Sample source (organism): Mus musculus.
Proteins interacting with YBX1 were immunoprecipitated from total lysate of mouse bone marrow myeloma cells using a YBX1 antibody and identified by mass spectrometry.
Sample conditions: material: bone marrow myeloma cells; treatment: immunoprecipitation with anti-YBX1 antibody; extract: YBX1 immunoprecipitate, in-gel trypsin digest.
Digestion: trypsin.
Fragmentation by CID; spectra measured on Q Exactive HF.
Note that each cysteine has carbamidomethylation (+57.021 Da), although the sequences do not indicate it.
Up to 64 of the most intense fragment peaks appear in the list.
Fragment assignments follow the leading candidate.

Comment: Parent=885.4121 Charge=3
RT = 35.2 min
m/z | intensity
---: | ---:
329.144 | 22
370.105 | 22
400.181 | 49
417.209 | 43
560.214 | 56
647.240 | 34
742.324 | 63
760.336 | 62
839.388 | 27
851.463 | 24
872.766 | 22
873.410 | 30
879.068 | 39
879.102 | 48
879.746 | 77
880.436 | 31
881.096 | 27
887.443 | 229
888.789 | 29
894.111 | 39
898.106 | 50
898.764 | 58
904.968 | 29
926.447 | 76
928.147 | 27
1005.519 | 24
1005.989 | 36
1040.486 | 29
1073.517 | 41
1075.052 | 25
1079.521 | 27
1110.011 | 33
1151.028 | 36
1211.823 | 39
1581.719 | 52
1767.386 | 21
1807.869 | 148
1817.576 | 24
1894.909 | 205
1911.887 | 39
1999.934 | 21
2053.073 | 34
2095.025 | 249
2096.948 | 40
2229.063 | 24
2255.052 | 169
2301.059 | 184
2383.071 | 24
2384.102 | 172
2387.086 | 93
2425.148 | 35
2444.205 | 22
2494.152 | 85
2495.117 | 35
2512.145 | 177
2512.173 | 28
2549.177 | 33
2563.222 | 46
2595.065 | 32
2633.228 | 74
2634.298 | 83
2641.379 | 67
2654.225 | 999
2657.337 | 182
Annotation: 742.324 [y6]; 926.447 [y8]; 1073.517 [y9]; 1807.869 [y15]; 1894.909 [y16]; 2095.025 [y18]; 2255.052 [y19]; 2384.102 [y20]; 2512.145 [y21]; 400.181 [b4]; 560.214 [b5]; 647.240 [b6]; 760.336 [b7]; 1581.719 [b14]; 2494.152 [y21-H2O]; 2495.117 [y21-NH3]; 1040.486 [b10-NH3]; 879.746 [prec-NH3+++]; 2654.225 [prec]; 329.144 [internal AQE]
Assignment: AAQECSISPLCHNLFALYDESTK (fairly high, 90%)
Mods: only the fixed ones
Formula: C114H176N30O39S2
Theoretical neutral mass: 2653.2152 Da
Protein: Tyrosine-protein kinase JAK1 (Jak1, P52332)
Protein's organism: Mus musculus
Residues the ladder does not order: P9-L14, A16-L17, Y18-K23